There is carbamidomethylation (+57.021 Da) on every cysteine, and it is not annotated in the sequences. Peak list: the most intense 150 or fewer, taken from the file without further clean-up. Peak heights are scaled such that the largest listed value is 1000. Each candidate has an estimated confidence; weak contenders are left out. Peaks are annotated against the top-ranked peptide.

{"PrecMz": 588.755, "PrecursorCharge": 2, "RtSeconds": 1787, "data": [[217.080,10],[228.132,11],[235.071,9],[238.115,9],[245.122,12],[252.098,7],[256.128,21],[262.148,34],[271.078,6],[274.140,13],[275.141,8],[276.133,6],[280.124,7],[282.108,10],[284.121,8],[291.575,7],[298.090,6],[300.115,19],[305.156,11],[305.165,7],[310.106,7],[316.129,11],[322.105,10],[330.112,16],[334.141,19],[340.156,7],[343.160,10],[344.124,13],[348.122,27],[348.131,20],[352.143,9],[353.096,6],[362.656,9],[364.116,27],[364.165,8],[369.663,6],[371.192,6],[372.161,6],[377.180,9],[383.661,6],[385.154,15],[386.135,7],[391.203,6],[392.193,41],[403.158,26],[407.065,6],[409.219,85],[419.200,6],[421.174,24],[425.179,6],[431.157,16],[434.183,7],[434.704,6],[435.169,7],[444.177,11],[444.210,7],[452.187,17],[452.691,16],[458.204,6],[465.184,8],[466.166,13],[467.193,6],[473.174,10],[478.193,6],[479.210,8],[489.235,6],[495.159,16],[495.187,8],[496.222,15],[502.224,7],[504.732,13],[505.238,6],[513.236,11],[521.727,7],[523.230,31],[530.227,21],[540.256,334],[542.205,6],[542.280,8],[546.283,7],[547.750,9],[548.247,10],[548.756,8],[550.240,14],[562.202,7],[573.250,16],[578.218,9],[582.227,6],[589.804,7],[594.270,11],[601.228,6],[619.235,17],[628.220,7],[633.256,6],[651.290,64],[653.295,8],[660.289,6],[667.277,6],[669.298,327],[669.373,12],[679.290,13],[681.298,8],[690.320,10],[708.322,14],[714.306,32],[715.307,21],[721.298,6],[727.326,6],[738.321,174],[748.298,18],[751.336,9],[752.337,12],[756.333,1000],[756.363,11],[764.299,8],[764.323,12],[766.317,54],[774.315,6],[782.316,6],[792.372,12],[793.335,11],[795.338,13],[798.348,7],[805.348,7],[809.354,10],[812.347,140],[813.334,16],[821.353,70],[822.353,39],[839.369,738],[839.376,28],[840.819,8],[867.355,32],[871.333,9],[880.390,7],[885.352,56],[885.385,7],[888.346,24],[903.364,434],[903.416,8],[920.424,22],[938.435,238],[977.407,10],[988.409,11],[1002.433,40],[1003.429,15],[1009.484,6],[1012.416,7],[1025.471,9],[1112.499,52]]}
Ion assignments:
- 262.148: y2 +SR
- 409.219: y3 +F
- 540.256: y4 +M
- 669.298: y5 +E
- 756.333: y6 +S
- 903.364: y7 +M(ox)
- 452.187: y7²⁺
- 1002.433: y8 +V
- 274.140: b3 +SSV
- 421.174: b4 +M(ox)
- 245.122: y2-NH3
- 391.203: y3-H2O
- 392.193: y3-NH3
- 523.230: y4-NH3
- 651.290: y5-H2O
- 738.321: y6-H2O
- 369.663: y6-H2O²⁺
- 839.369: y7-CH4SO
- 885.352: y7-H2O
- 938.435: y8-CH4SO
- 1025.471: y9-CH4SO
- 256.128: b3-H2O
- 403.158: b4-H2O
- 444.210: b5-CH4SO
- 573.250: b6-CH4SO
- 619.235: b6-H2O
- 217.080: int. SE
- 235.071: int. M(ox)S
- 316.129: int. SVM(ox)-H2O
- 330.112: int. SEM-H2O
- 334.141: int. SVM(ox)
- 348.122: int. SEM
- 364.116: int. M(ox)SE
- 495.159: int. M(ox)SEM
- 495.187: int. SEMF
- 452.691: y7²⁺ isotope
- 1003.429: y8 isotope
Possible sequences:
  SSVM(ox)SEMFSR | 99%
Intensity explained: 73% | Bonds covered: 7 of 9 | Residues whose order the peaks leave open: S9-R10

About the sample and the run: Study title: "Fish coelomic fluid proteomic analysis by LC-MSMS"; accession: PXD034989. The protein sample was treated with trypsin for digestion. Instrument = timsTOF Pro.